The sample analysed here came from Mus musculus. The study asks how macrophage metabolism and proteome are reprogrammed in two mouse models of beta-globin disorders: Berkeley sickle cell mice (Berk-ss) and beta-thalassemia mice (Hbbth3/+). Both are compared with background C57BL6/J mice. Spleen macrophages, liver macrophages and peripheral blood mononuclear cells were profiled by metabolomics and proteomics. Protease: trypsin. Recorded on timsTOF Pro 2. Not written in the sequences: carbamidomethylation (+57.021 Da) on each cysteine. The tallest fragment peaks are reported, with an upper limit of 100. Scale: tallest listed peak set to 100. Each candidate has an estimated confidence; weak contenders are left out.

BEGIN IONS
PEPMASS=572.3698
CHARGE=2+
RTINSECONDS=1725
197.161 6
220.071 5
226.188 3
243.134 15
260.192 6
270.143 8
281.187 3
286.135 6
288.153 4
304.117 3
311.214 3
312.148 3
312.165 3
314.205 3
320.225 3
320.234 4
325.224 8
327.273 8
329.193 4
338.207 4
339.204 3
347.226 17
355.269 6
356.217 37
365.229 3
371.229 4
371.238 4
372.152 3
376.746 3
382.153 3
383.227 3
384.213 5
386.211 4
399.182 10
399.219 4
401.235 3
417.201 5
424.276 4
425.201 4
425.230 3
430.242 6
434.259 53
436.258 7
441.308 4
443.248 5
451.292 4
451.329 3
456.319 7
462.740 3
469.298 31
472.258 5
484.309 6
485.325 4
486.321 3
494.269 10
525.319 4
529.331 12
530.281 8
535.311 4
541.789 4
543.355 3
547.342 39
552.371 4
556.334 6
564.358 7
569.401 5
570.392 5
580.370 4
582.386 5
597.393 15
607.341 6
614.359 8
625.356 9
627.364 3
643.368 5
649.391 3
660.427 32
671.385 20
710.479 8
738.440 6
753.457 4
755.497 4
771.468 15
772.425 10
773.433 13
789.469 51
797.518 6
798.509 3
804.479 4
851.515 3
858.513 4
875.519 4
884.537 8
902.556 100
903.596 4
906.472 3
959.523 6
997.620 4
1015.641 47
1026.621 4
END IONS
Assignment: KILEIISSLK
Estimated confidence: secure, 99%
Other contenders: none in contention
Elemental formula: C53H98N12O15; Calculated mass: 1142.7275 Da; Precursor error: -2.1 ppm; Explained intensity: 62%; Source protein: Beta-hexosaminidase subunit beta (Hexb, P20060); Location: 369-378; Organism: Mus musculus; Order not shown by the fragments: none
Peak annotations: 243.134 (int LE), 260.192 (y2), 270.143 (int ISS-H2O), 288.153 (int ISS), 314.205 (int IIS), 327.273 (a3), 338.207 (int ILE-H2O), 347.226 (y3), 355.269 (b3), 356.217 (int ILE), 401.235 (int IISS), 434.259 (y4), 443.248 (int EIIS), 456.319 (a4), 469.298 (int ILEI), 484.309 (b4), 529.331 (y5-H2O), 547.342 (y5), 569.401 (a5), 580.370 (b5-NH3), 597.393 (b5), 660.427 (y6), 710.479 (b6), 771.468 (y7-H2O), 789.469 (y7), 797.518 (b7), 884.537 (b8), 902.556 (y8), 997.620 (b9), 1015.641 (y9)